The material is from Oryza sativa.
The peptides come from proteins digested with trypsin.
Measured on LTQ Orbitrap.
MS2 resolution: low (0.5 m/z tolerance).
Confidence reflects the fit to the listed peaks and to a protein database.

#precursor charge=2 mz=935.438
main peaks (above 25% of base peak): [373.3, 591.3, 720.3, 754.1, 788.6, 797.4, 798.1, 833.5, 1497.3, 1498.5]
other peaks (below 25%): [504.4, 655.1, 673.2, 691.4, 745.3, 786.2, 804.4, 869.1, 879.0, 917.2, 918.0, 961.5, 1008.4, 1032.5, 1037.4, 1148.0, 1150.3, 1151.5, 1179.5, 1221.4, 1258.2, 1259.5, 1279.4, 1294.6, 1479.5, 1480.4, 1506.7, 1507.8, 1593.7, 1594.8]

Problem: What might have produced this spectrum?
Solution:
1) LYSPDDFAQLESMPTR, 0.99

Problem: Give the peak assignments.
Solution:
373.3 y3
504.4 y4
591.3 y5
720.3 y6
833.5 y7
961.5 y8
1032.5 y9
1179.5 y10
1294.6 y11
1506.7 y13
754.1 y13++
1593.7 y14
797.4 y14++
879.0 y15++
691.4 b6
1037.4 b9
1150.3 b10
1279.4 b11
788.6 y14-H2O++
673.2 b6-H2O
1479.5 b13-H2O
1480.4 b13-H2O isotope
1507.8 y13 isotope

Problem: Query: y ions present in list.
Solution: y3, y4, y5, y6, y7, y8, y9, y10, y11, y13, y14 and y15.